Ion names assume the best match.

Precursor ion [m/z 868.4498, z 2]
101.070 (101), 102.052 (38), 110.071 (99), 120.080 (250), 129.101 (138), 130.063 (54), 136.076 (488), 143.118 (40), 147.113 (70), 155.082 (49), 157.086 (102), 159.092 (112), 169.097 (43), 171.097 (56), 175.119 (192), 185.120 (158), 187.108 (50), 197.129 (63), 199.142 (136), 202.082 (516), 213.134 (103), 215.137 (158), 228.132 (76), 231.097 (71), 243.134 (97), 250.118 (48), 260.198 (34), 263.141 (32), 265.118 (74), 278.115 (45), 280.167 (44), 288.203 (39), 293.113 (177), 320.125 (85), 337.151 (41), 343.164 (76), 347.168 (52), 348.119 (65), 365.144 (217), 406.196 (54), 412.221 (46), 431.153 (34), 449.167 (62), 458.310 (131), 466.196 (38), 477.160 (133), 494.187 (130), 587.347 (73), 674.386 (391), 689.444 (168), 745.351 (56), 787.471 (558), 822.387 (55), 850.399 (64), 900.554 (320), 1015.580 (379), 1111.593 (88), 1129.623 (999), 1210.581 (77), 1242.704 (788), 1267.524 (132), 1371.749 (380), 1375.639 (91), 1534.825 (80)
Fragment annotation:
175.119: y1
288.203: y2
458.310: y4
587.347: y5
674.386: y6
787.471: y7
900.554: y8
1015.580: y9
1129.623: y10
1242.704: y11
1371.749: y12
1534.825: y13
202.082: b2
365.144: b3
494.187: b4
348.119: b3-NH3
477.160: b4-NH3
337.151: a3
466.196: a4
215.137: int EL-CO
228.132: int LN
243.134: int EL
250.118: int NY-CO
265.118: int YE-CO
278.115: int NY
293.113: int YE
343.164: int LND
406.196: int YEL
136.076: immonium Y
Call: SNYELNDILSQ[+0.9840]LGIR
Confidence: 0.99
Molecular formula: C75H122N20O27
Theoretical neutral mass: 1734.8788 Da
Matched intensity: 70%

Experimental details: Digestion: trypsin.